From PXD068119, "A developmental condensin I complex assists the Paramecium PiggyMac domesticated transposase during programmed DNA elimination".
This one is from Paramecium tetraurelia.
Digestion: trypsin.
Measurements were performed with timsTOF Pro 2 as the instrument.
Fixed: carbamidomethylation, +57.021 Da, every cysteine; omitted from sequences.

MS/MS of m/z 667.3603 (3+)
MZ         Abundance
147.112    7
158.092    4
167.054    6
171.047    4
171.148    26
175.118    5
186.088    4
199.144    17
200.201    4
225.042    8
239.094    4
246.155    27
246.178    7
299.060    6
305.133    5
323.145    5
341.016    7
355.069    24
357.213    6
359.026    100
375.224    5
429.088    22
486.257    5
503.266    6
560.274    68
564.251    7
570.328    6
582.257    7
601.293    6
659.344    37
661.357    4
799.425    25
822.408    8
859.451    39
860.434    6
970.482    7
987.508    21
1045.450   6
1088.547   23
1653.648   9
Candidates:
- VVDKQTQLTQDQIQEVK: 0.99
PTMs: none
Matched intensity: 33%
Bonds covered: 9 of 16
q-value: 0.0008
Protein match: PiggyBac transposable element-derived protein domain-containing protein (GSPATT00012475001, A0D1N4)
Protein positions: 695-711
Protein's organism: Paramecium tetraurelia
Precursor neutral mass: 1999.059 Da
Order not shown by the fragments: D3-Q5, T6-Q7, D11-Q14
Fragment annotation:
y1 147.112
a2 171.148
b2 199.144
y2 246.178
y3-H2O 357.213
y3 375.224
y4-NH3 486.257
b5 570.328
precursor-H2O³⁺ 661.357
b7 799.425
y7 859.451
y8-NH3 970.482
y8 987.508
y9 1088.547